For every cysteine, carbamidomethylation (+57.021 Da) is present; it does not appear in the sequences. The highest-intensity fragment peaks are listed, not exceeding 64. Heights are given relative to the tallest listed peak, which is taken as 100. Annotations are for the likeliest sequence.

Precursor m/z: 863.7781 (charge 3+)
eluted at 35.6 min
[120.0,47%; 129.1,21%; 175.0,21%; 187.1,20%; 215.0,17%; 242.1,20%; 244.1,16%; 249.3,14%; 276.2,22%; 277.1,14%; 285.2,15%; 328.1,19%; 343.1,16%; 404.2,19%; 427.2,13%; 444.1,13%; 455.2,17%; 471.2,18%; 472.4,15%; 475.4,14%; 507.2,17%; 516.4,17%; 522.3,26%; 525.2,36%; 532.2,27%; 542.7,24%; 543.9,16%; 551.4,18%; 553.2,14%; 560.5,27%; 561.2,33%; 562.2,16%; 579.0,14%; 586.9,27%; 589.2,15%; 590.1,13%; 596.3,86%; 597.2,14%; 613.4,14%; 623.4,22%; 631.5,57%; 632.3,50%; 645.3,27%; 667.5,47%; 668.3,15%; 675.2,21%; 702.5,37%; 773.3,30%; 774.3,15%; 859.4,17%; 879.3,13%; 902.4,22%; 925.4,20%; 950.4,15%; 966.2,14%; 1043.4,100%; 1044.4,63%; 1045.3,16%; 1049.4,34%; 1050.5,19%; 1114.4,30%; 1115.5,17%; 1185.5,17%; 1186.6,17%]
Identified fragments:
| m/z | ion |
|---|---|
| 675.2 | y6 |
| 859.4 | y8 +AI |
| 1043.4 | y10 +PS |
| 522.3 | y10++ |
| 1114.4 | y11 +A |
| 1185.5 | y12 +A |
| 404.2 | b5 |
| 879.3 | b10 |
| 950.4 | b11 +A |
| 1049.4 | b12 +V |
| 525.2 | b12++ |
| 596.3 | b14++ +AA |
| 631.5 | b15++ +A |
| 667.5 | b16++ +A |
| 702.5 | b17++ +A |
| 1044.4 | y10 isotope |
| 1050.5 | b12 isotope |
| 1115.5 | y11 isotope |
Shortlist:
* ASTGSSSAMVAVAAAAAAAPSAILQDATK, 90%
Modified residues: none
Molecular formula: C108H185N31O40S
Precursor mass error: +0.3 ppm
Share of listed intensity explained: 42%
Order not shown by the fragments: A1-S5, S6-V10, P20-S21, A22-I23, L24-K29

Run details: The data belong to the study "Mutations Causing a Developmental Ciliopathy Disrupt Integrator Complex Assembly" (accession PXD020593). The study covers Drosophila melanogaster and Homo sapiens. Sample details: strain: S2. Proteolysis was carried out with trypsin. Source instrument: Orbitrap Fusion. Expect fragment mass errors of up to 0.5 m/z.